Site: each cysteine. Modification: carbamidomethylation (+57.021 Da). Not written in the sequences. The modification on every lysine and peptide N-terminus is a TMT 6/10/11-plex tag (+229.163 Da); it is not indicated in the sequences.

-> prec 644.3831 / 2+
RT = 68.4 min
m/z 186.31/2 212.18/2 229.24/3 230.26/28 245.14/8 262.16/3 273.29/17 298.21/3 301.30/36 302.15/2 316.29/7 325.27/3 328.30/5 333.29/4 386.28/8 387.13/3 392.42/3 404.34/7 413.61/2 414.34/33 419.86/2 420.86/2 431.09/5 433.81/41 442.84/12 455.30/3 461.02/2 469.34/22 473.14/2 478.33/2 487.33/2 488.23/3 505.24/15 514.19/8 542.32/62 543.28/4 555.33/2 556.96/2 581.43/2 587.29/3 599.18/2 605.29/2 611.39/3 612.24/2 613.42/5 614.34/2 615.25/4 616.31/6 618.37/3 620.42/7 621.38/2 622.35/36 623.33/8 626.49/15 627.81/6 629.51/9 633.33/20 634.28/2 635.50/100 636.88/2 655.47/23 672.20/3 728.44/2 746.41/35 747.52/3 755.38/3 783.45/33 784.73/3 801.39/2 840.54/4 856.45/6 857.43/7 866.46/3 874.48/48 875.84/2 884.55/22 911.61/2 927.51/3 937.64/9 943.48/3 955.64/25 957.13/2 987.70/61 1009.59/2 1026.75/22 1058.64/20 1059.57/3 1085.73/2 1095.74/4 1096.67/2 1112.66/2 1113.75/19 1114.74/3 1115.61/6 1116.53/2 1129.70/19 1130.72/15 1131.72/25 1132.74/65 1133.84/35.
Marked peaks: 262.16 -> y(2) +SR; 333.29 -> y(3) +A; 404.34 -> y(4) +A; 505.24 -> y(5) +T; 633.33 -> y(6) +Q; 746.41 -> y(7) +L; 874.48 -> y(8) +Q; 987.70 -> y(9) +L; 301.30 -> b(1) +A; 414.34 -> b(2) +L; 542.32 -> b(3) +Q; 655.47 -> b(4) +L; 783.45 -> b(5) +Q; 884.55 -> b(6) +T; 955.64 -> b(7) +A; 1026.75 -> b(8) +A; 1113.75 -> b(9) +S; 245.14 -> y(2)-17; 316.29 -> y(3)-17; 487.33 -> y(5)-18; 616.31 -> y(6)-17; 728.44 -> y(7)-18; 856.45 -> y(8)-18; 857.43 -> y(8)-17; 937.64 -> b(7)-18; 1009.59 -> b(8)-17; 1095.74 -> b(9)-18; 273.29 -> a(1); 1085.73 -> a(9); 386.28 -> a(2) or y(4)-18; 635.50 -> precursor-18(2+); 543.28 -> b(3)+i; 634.28 -> y(6)+i; 747.52 -> y(7)+i; 1114.74 -> b(9)+i
Best candidate: ALQLQTAASR (confident, 99%)
Calculated monoisotopic mass: 1286.7509 Da; Mass error: +0.5 ppm; Share of listed intensity explained: 57%; Cleavages seen: 9 of 9; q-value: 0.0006; Protein: Coatomer subunit beta (PAPYR_2611, A0ABQ8US33); Position in protein: 357-366; Neutral mass: 1286.752 Da; Order taken from the database: none

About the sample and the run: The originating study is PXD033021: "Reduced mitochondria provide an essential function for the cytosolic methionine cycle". Origin (species): Paratrimastix pyriformis. Experimental condition: material: cells; tmt channels: differential centrifugation subcellular fractions (LOPIT). The digesting enzyme was trypsin. Fragmentation: CID; instrument: Orbitrap Fusion. Low-resolution MS/MS; allow 0.5 m/z on fragment masses.